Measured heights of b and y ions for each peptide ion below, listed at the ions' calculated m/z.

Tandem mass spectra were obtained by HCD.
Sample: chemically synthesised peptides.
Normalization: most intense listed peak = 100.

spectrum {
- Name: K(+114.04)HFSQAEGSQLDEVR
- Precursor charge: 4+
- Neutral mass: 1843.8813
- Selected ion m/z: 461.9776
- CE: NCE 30
m/z 175.119 (14) (y1)
m/z 259.632 (2) (y4++)
m/z 274.187 (34) (y2)
m/z 307.656 (1) (b4++)
m/z 316.174 (7) (y5++)
m/z 371.685 (9) (b5++)
m/z 380.204 (7) (b2)
m/z 403.230 (34) (y3)
m/z 407.204 (14) (b6++)
m/z 443.218 (4) (b11+++)
m/z 471.725 (15) (b7++)
m/z 500.236 (20) (b8++)
m/z 518.257 (100) (y4)
m/z 527.273 (3) (b3)
m/z 543.752 (8) (b9++)
m/z 552.270 (3) (y10++)
m/z 607.781 (2) (b10++)
m/z 614.305 (5) (b4)
m/z 631.341 (64) (y5)
m/z 742.363 (31) (b5)
m/z 759.400 (8) (y6)
m/z 813.400 (15) (b6)
m/z 903.453 (3) (y8)
m/z 942.443 (9) (b7)
m/z 999.464 (4) (b8)
m/z 1086.496 (3) (b9)
}

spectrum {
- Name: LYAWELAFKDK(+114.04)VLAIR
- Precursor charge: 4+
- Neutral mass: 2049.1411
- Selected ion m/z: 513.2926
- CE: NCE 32
m/z 175.119 (25) (y1)
m/z 277.155 (24) (b2)
m/z 288.203 (16) (y2)
m/z 348.192 (14) (b3)
m/z 359.240 (44) (y3)
m/z 472.324 (76) (y4)
m/z 528.830 (40) (y8++)
m/z 571.393 (19) (y5)
m/z 602.364 (100) (y9++)
m/z 637.883 (92) (y10++)
m/z 663.314 (25) (b5)
m/z 694.425 (60) (y11++)
m/z 758.946 (53) (y12++)
m/z 851.986 (12) (y13++)
m/z 928.557 (39) (y7)
}

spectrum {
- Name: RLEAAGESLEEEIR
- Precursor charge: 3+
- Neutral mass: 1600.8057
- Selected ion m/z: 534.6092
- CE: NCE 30
m/z 175.119 (19) (y1)
m/z 271.158 (2) (b5++)
m/z 288.203 (20) (y2)
m/z 299.669 (2) (b6++)
m/z 364.190 (2) (b7++)
m/z 394.711 (4) (y6++)
m/z 399.235 (6) (b3)
m/z 407.706 (5) (b8++)
m/z 417.246 (16) (y3)
m/z 438.227 (1) (y7++)
m/z 470.272 (15) (b4)
m/z 541.309 (33) (b5)
m/z 546.288 (54) (y4)
m/z 598.331 (35) (b6)
m/z 675.331 (100) (y5)
m/z 727.373 (41) (b7)
m/z 788.415 (21) (y6)
m/z 814.405 (39) (b8)
m/z 875.447 (20) (y7)
m/z 927.489 (9) (b9)
m/z 1056.532 (2) (b10)
m/z 1061.511 (2) (y9)
}

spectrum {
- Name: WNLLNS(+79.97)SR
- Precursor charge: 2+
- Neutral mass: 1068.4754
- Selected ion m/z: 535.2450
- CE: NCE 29
m/z 175.119 (24) (y1)
m/z 301.130 (100) (b2)
m/z 414.214 (27) (b3)
m/z 527.298 (8) (b4)
m/z 543.192 (32) (y4)
m/z 656.276 (49) (y5)
m/z 769.360 (63) (y6)
m/z 883.403 (30) (y7)
}

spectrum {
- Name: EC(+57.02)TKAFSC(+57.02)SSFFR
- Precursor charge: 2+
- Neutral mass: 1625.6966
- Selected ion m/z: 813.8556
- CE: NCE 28
m/z 175.119 (12) (y1)
m/z 290.081 (16) (b2)
m/z 322.187 (4) (y2)
m/z 391.128 (11) (b3)
m/z 469.256 (5) (y3)
m/z 519.223 (6) (b4)
m/z 556.288 (7) (y4)
m/z 590.260 (45) (b5)
m/z 618.795 (21) (y10++)
m/z 643.320 (7) (y5)
m/z 669.319 (27) (y11++)
m/z 737.329 (12) (b6)
m/z 749.334 (21) (y12++)
m/z 803.350 (17) (y6)
m/z 824.361 (2) (b7)
m/z 890.383 (60) (y7)
m/z 1037.451 (100) (y8)
m/z 1108.488 (100) (y9)
m/z 1236.583 (17) (y10)
m/z 1305.524 (3) (b11)
m/z 1337.631 (19) (y11)
m/z 1452.592 (2) (b12)
}

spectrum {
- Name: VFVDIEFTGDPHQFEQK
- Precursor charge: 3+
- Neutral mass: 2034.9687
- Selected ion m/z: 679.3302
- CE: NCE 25
m/z 147.113 (5) (y1)
m/z 247.144 (100) (b2)
m/z 275.171 (7) (y2)
m/z 346.213 (10) (b3)
m/z 404.214 (4) (y3)
m/z 408.704 (3) (y6++)
m/z 457.230 (56) (y7++)
m/z 461.239 (14) (b4)
m/z 514.743 (2) (y8++)
m/z 543.254 (7) (y9++)
m/z 551.282 (7) (y4)
m/z 574.324 (5) (b5)
m/z 593.778 (26) (y10++)
m/z 667.312 (29) (y11++)
m/z 679.341 (14) (y5)
m/z 703.366 (3) (b6)
m/z 731.833 (40) (y12++)
m/z 788.376 (21) (y13++)
m/z 816.400 (2) (y6)
m/z 845.889 (50) (y14++)
m/z 895.423 (79) (y15++)
m/z 913.453 (36) (y7)
m/z 968.957 (11) (y16++)
m/z 1028.480 (3) (y8)
m/z 1085.501 (10) (y9)
m/z 1123.531 (2) (b10)
m/z 1186.549 (12) (y10)
m/z 1333.617 (5) (y11)
m/z 1462.660 (2) (y12)
}